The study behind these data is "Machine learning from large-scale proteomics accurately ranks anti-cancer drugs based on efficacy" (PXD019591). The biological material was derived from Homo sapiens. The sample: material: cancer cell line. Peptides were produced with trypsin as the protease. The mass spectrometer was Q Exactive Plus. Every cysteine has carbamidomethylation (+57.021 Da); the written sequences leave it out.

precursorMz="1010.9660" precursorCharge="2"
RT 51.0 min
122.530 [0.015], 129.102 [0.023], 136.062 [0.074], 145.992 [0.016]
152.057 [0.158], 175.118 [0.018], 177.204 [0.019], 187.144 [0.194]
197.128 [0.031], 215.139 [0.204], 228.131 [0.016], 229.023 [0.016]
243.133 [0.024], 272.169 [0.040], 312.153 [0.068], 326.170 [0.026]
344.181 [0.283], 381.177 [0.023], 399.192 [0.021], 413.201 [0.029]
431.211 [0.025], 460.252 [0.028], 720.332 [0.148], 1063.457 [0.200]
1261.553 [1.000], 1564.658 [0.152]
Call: TIEISSEPTPMDEMSTPR
Chance of being right: 0.99
Molecular formula: C83H137N21O33S2 | Calculated monoisotopic mass: 2019.9129 Da | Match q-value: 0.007 | Protein: Microtubule-associated protein 1B (MAP1B, P46821) | Species: Homo sapiens | Precursor neutral mass: 2019.917 Da | Peptide ends: one end was not made by the enzyme
Ion assignments: y1 = 175.118, y2 = 272.169, y4 = 460.252, y6 = 720.332, y9 = 1063.457, y11 = 1261.553, y14 = 1564.658, b2 = 215.139, b3 = 344.181, b2-H2O = 197.128, b3-H2O = 326.170, a2 = 187.144, IE internal = 243.133